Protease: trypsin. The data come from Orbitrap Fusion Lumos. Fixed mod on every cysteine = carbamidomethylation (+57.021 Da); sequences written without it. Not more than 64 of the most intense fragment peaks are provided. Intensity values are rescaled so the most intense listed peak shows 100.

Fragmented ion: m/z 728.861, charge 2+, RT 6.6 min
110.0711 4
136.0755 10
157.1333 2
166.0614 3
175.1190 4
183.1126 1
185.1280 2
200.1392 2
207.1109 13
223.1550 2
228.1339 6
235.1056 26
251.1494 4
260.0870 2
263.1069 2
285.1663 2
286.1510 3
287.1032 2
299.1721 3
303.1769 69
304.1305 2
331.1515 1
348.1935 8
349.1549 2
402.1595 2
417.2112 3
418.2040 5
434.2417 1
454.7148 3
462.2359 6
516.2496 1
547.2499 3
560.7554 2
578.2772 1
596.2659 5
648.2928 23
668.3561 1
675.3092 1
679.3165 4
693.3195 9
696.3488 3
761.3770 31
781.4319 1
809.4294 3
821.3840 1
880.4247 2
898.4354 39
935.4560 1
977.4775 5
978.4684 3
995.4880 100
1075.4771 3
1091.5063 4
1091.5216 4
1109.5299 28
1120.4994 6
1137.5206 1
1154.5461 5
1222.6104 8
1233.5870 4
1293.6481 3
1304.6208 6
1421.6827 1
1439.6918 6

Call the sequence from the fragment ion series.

The precursor's neutral mass is 1455.707 Da, given m/z 728.861 and charge 2+.

y series, reading in from the C-terminus, initial value water plus a proton (19.018):
y1 175.1190: +156.1012 = R
y2 303.1769: +128.0579 = Q
y3 418.2040: +115.0271 = D
y4 547.2499: +129.0459 = E
y5 648.2928: +101.0429 = T
y6 761.3770: +113.0842 = L/I
y7 898.4354: +137.0584 = H
y8 995.4880: +97.0526 = P
y9 1109.5299: +114.0419 = N
y10 1222.6104: +113.0805 = L/I
y11 1293.6481: +71.0377 = A
From the last y ion up to MH+: 163.07 = Y

From a start of one proton (1.007), the b ions read from the N-terminal end:
b2 235.1056: +234.0983 = a gap that may be A + Y, or F + S, or H + P (this step gives no order)
b3 348.1935: +113.0879 = L/I
b4 462.2359: +114.0424 = N
b6 696.3488: +234.1129 = a gap that may be A + Y, or F + S, or H + P (this step gives no order)
b7 809.4294: +113.0806 = L/I
b? 1154.5461: +345.1167 = a gap (residues unknown)
Whole peptide (MH+, less water) minus the last b ion: 284.16 = a gap that may be Q + R (this step gives no order)

The spectrum matches YAINPHLTEDQR, whose calculated mass is 1455.711 Da. Note that the steps do not separate L from I.

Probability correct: 0.99
Peak annotations: y8 at 995.4880; y2 at 303.1769; y7 at 898.4354; y6 at 761.3770; y9 at 1109.5299; b2 at 235.1056; y5 at 648.2928; a2 at 207.1109; imm. Y at 136.0755; internal PHLTED at 693.3195; y10 at 1222.6104; b3 at 348.1935; internal IN at 228.1339; b4 at 462.2359; b10 at 1154.5461; y8-H2O at 977.4775; y3 at 418.2040; y9-H2O at 1091.5216; y1 at 175.1190; imm. H at 110.0711; internal HL at 251.1494; b6-NH3 at 679.3165; b6 at 696.3488; internal AIN at 299.1721; y11 at 1293.6481; y2-NH3 at 286.1510; y4 at 547.2499; y8-NH3 at 978.4684; b7 at 809.4294; y7-H2O at 880.4247; y2-H2O at 285.1663; internal AI-CO at 157.1333; internal IN-CO at 200.1392; internal AI at 185.1280; internal HL-CO at 223.1550; b10-NH3 at 1137.5206; a7 at 781.4319; a4 at 434.2417